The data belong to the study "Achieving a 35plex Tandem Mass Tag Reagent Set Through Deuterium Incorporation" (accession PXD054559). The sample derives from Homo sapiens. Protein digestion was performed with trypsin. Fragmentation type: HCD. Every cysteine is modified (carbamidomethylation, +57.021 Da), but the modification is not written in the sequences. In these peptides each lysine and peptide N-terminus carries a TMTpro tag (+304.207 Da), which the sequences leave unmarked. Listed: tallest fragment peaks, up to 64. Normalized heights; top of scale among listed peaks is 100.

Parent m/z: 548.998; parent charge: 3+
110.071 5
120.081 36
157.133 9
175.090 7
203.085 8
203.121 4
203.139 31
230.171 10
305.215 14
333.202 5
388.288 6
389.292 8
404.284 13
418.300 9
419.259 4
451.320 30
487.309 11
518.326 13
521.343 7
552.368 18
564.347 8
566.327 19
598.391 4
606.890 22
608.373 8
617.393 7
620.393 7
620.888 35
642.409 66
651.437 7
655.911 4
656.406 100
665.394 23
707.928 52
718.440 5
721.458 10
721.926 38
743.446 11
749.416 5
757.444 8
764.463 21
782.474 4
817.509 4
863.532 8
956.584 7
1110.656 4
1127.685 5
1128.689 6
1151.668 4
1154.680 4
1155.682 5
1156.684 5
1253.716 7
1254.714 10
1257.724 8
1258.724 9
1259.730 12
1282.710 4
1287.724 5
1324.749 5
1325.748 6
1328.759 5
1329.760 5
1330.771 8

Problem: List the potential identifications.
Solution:
1. VNVTVRPGLAMAL 99%

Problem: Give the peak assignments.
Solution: y2 +AL (203.139); b1 +V (404.284); b2 +N (518.326); b3 +V (617.393); b4 +T (718.440); b5 +V (817.509); b6++ +R (487.309); b8 +PG (1127.685); b8++ (564.347); b9++ +L (620.888); b10++ +A (656.406); b11++ +M (721.926); b12++ +A (757.444); b6-NH3 (956.584); b8-NH3 (1110.656); tag ion (305.215); b8 isotope (1128.689)